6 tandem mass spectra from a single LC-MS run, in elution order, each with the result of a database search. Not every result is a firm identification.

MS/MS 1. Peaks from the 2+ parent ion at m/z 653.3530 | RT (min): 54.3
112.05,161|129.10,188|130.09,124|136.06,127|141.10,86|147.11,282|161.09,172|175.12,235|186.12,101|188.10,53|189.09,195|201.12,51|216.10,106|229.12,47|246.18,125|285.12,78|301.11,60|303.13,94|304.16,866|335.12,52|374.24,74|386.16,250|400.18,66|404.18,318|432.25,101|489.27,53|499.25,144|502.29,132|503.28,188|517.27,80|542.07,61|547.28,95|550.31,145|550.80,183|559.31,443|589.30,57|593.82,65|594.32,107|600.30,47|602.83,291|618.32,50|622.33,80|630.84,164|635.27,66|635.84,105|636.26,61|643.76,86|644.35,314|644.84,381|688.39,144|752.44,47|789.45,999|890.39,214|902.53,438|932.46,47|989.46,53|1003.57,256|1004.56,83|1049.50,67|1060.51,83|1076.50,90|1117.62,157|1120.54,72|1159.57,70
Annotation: 129.10 -> y1-H2O+, 130.09 -> y1-NH3+, 147.11 -> y1+, 161.09 -> a2+, 188.10 -> NT-CO internal, 189.09 -> b2+, 216.10 -> NT internal, 246.18 -> y2+, 285.12 -> b3-H2O+, 303.13 -> b3+, 374.24 -> y3+, 386.16 -> b4-H2O+, 404.18 -> b4+, 499.25 -> b5-H2O+, 502.29 -> y8++, 503.28 -> y4+, 550.31 -> y9-H2O++, 550.80 -> y9-NH3++, 559.31 -> y9++, 593.82 -> y10-H2O++, 594.32 -> y10-NH3++, 600.30 -> b6-H2O+, 602.83 -> y10++, 644.35 -> precursor-H2O++, 644.84 -> precursor-NH3++, 688.39 -> y5+, 789.45 -> y6+, 902.53 -> y7+, 932.46 -> b8+, 1003.57 -> y8+, 1060.51 -> b9+, 1117.62 -> y9+
Call: TSNTITK(+57.02)EQVK [0.75]
Measured neutral mass: 1304.691 Da

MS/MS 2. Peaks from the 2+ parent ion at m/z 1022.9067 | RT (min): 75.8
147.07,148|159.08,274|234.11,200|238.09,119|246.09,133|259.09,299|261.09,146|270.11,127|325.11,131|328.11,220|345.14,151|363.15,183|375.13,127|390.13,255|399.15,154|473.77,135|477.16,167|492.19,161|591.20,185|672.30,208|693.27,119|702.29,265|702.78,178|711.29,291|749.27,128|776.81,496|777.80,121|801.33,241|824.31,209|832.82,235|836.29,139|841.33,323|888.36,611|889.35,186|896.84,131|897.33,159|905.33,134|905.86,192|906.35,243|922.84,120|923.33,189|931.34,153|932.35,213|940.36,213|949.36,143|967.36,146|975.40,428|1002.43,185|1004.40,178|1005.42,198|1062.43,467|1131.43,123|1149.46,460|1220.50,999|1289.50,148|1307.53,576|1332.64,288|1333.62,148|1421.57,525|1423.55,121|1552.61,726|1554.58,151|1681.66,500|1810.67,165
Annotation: 147.07 -> y2+, 159.08 -> SA internal, 234.11 -> y3+, 246.09 -> NM internal, 259.09 -> EE internal, 261.09 -> ME internal, 345.14 -> y4-H2O+, 363.15 -> y4+, 375.13 -> NME internal, 390.13 -> MEE internal, 477.16 -> MEES internal, 492.19 -> y5+, 672.30 -> b6+, 702.29 -> b14-H2O++, 702.78 -> b14-NH3++, 711.29 -> b14++, 776.81 -> b15++, 801.33 -> b7+, 824.31 -> y8+, 832.82 -> b16-NH3++, 841.33 -> b16++, 888.36 -> b8+, 896.84 -> b17-H2O++, 897.33 -> b17-NH3++, 905.86 -> b17++, 940.36 -> b18-H2O++, 949.36 -> b18++, 975.40 -> b9+, 1062.43 -> b10+, 1131.43 -> b11-H2O+, 1149.46 -> b11+, 1220.50 -> b12+, 1289.50 -> b13-H2O+, 1307.53 -> b13+, 1421.57 -> b14+, 1552.61 -> b15+, 1681.66 -> b16+, 1810.67 -> b17+
Call: AAEDERESSSSASNMEESAG as its M+1 isotope [0.99]
Measured neutral mass: 2043.799 Da (M+1 peak)
Residues the ladder does not order: A1-R6, A19-G20

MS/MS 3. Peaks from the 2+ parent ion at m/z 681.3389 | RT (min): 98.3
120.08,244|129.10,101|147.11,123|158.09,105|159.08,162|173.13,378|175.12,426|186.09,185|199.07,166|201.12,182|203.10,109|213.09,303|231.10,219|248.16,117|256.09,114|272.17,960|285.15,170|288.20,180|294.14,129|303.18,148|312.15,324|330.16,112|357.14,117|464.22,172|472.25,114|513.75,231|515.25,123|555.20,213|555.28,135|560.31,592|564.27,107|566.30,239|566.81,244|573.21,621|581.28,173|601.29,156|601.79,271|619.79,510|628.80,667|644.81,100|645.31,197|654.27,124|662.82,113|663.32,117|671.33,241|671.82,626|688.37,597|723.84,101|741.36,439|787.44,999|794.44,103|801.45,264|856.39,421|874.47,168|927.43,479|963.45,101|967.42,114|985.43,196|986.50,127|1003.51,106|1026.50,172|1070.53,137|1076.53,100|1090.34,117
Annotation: 120.08 -> Imm-F, 129.10 -> y1-H2O+, 147.11 -> y1+, 173.13 -> a2+, 201.12 -> b2+, 248.16 -> y2+, 515.25 -> y9-NH3++, 581.28 -> y10++, 794.44 -> y7+
Call: TVDN(+0.98)HVSNVFTK [0.20]; or ETQRLDMEAIR [0.15]
Measured neutral mass: 1360.663 Da

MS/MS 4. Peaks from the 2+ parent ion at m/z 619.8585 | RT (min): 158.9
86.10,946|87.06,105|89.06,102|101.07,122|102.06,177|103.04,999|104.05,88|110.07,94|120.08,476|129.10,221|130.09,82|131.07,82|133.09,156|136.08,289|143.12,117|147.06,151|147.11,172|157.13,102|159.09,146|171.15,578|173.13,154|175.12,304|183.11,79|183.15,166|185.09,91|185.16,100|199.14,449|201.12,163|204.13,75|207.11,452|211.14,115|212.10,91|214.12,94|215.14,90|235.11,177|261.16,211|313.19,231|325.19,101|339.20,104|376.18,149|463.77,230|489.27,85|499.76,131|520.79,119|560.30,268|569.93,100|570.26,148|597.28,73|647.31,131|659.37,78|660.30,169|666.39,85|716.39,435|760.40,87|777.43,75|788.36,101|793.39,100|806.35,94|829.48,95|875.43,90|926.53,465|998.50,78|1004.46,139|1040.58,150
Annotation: 86.10 -> Imm-L/I, 87.06 -> Imm-N, 129.10 -> y1-H2O+, 130.09 -> y1-NH3+, 147.11 -> y1+, 171.15 -> a2+, 199.14 -> b2+, 204.13 -> y2+, 313.19 -> b3+, 325.19 -> NPL internal, 376.18 -> y3+, 463.77 -> y9++, 489.27 -> y4+, 520.79 -> y10++, 560.30 -> y5+, 659.37 -> y6+, 716.39 -> y7+, 829.48 -> y8+, 926.53 -> y9+, 1040.58 -> y10+
Call: VVNPLGVAID(+57.02)GK [0.70]
Measured neutral mass: 1237.702 Da

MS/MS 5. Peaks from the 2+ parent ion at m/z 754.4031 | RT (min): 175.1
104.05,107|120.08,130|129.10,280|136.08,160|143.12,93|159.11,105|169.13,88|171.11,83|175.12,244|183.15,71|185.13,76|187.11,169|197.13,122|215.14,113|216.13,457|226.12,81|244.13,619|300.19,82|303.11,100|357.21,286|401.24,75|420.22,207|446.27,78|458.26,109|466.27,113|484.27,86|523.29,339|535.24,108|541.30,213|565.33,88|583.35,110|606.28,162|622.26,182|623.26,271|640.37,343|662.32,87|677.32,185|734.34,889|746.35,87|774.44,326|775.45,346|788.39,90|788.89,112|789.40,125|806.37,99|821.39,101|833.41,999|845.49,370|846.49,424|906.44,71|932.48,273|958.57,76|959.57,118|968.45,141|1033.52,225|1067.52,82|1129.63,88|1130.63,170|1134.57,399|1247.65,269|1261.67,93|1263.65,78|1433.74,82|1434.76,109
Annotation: 104.05 -> Imm-M, 175.12 -> y1+, 446.27 -> y4+, 774.44 -> y8+, 775.45 -> y8+ iso1, 788.39 -> b8+, 789.40 -> b8+ iso1, 845.49 -> y9+, 846.49 -> y9+ iso1, 958.57 -> y10+, 959.57 -> y10+ iso1, 1129.63 -> y12+, 1130.63 -> y12+ iso1
Call: MLMGNLAGTAVTAVR as its M+3 isotope [0.80]; or MLMGN(+0.98)LAGTAVTAVR as its M+2 isotope [0.10]
Measured neutral mass: 1506.792 Da (M+3 peak)

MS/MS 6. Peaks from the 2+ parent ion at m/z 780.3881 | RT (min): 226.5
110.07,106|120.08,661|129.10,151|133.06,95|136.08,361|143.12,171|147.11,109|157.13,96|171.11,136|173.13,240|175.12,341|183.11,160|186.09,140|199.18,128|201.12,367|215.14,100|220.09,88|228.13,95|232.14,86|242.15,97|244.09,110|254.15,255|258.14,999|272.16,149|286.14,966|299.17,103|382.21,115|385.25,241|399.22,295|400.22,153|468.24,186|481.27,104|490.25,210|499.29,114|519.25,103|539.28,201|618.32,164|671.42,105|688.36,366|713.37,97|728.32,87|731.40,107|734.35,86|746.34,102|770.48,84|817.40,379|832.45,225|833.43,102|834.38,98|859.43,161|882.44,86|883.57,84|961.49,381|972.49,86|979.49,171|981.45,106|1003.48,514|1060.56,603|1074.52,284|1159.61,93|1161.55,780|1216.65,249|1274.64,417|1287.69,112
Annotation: 173.13 -> LS-CO internal, 175.12 -> y1+, 183.11 -> LS-H2O internal, 201.12 -> LS internal, 254.15 -> LSA-H2O internal, 258.14 -> a2+, 272.16 -> LSA internal, 286.14 -> b2+, 385.25 -> y3+, 399.22 -> b3+, 468.24 -> b4-H2O+, 539.28 -> b5-H2O+, 688.36 -> y6+, 817.40 -> y7+, 1003.48 -> y8+, 1074.52 -> y9+, 1161.55 -> y10+, 1274.64 -> y11+
Call: (+57.02)-DLLSAWESSEPLR [0.45]; or D(+57.02)LLSAWESSEPLR [0.25]
Measured neutral mass: 1558.762 Da

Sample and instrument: Experimental condition: organism: Synechococcus; treatment: cyanophage infection. Proteins were subjected to digestion with trypsin. Instrument = Q Exactive; fragmentation = HCD.